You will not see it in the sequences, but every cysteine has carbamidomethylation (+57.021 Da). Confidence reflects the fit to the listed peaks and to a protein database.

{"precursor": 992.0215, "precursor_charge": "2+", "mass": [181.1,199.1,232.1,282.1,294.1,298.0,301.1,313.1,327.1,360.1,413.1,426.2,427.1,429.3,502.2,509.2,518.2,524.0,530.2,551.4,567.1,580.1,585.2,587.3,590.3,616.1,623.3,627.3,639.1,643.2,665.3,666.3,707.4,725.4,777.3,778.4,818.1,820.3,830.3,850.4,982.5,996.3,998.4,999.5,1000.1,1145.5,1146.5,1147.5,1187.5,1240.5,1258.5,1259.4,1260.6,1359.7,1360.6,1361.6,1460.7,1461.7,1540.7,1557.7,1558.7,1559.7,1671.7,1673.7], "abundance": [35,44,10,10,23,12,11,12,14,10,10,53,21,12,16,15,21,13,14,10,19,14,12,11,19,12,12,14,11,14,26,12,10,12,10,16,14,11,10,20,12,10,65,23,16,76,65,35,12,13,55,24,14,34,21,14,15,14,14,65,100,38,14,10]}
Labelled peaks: 232.1 (y2 +GR); 360.1 (y3 +Q); 518.2 (y5 +GT); 665.3 (y6 +F); 778.4 (y7 +L); 998.4 (y9 +GY); 1145.5 (y10 +F); 1258.5 (y11 +I); 1359.7 (y12 +T); 1460.7 (y13 +T); 1557.7 (y14 +P); 1671.7 (y15 +N); 199.1 (b2 +PT); 426.2 (b4 +LN); 725.4 (b7 +PTT); 1540.7 (y14-NH3); 181.1 (b2-H2O); 294.1 (b3-H2O); 707.4 (b7-H2O); 820.3 (b8-H2O); 666.3 (y6 isotope); 999.5 (y9 isotope); 1146.5 (y10 isotope); 1259.4 (y11 isotope); 1360.6 (y12 isotope); 1461.7 (y13 isotope)
Putative peptide: PTLNPTTIFGYLFGTQGR 0.99
Monoisotopic mass: 1982.0262 Da
Precursor mass error: +1.2 ppm
From protein: Photosystem antenna protein-like (Tery_2484, Q111Y2)
Protein positions: 177-194
Species: Trichodesmium erythraeum
Stretches of unproven order: P1-T2, G10-Y11, G14-T15, G17-R18

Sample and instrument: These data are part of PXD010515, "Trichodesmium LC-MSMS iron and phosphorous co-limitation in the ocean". Species sampled: Trichodesmium erythraeum IMS101. Trichodesmium erythraeum IMS101 was grown under replete, iron-limited, phosphorus-limited and Fe/P co-limited conditions. Cell lines had been selected under 380 or 750 ppm CO2 for about 7 years. The study compares label-free proteomes across nutrient and CO2 treatments with three biological replicates each. Sample conditions: strain: IMS101. Digested with trypsin. Instrument used: Orbitrap Fusion. Fragment m/z values are accurate only to about 0.5.